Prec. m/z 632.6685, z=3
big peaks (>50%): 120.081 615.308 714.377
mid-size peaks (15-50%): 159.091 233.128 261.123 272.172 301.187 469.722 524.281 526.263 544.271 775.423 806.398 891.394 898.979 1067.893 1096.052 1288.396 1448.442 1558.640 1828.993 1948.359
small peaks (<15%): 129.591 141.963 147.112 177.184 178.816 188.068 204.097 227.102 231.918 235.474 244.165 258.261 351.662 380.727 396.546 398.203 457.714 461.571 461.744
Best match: TTHALPEFTALVAENGPK
Match probability: 0.90
Mods: none
Elemental formula: C85H134N22O27
Matched intensity: 43%
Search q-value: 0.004
Source protein: Probable periplasmic serine endoprotease DegP-like (THSYN_08340, A0A2K8U5X5)
Location: 25-42
Organism: Candidatus Thiodictyon
Neutral mass: 1894.984 Da
Peptide ends: one end was not made by the enzyme
Order not shown by the fragments: T1-L5, P6-L11, E14-N15
Peak identities: y7 (714.377), y6 (615.308), imm F (120.081), b5 (524.281), y3 (301.187), y5 (544.271), y5-H2O (526.263), y2 (244.165), internal PE (227.102), y4-NH3 (398.203), y1 (147.112)

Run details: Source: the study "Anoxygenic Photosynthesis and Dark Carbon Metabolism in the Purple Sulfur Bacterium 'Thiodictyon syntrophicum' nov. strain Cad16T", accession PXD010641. The sample was taken from Candidatus Thiodictyon syntrophicum str. Cad16. Experimental condition: strain: Cad16T; genome: GCA_002813775.1; material: cells from in situ dialysis bag culture; medium: autotrophic Pfennig's medium II; setting: Lake Cadagno chemocline, in situ. Peptides were generated by digestion with trypsin. Precursors were fragmented using HCD; instrument: Q Exactive.